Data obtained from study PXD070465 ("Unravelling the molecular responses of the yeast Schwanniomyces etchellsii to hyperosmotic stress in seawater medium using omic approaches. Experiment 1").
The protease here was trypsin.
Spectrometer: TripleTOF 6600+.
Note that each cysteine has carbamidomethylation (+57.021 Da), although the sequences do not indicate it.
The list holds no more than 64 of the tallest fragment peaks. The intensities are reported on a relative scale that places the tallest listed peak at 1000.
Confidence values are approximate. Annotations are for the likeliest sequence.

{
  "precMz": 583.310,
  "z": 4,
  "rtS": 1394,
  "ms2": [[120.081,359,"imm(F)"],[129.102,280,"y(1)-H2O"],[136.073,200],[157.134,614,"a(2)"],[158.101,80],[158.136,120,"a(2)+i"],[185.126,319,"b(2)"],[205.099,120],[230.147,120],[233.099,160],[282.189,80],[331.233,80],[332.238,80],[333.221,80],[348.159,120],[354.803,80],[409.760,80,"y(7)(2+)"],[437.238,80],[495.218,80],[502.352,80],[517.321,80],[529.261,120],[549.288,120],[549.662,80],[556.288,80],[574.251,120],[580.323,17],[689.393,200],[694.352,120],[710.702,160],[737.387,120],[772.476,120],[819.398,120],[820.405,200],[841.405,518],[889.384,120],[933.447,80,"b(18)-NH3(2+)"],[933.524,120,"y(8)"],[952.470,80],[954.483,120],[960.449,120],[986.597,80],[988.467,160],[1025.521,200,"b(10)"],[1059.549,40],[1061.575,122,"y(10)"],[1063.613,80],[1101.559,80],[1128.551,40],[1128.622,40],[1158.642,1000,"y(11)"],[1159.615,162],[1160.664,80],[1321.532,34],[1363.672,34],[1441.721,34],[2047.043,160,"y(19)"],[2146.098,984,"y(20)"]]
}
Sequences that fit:
- AIVDRPAMGNFPGADLKEITSK (0.90)
Modifications: none; Elemental formula: C102H168N28O32S; Share of listed intensity explained: 47%; Bond coverage: 7 of 21; Measured neutral mass: 2329.211 Da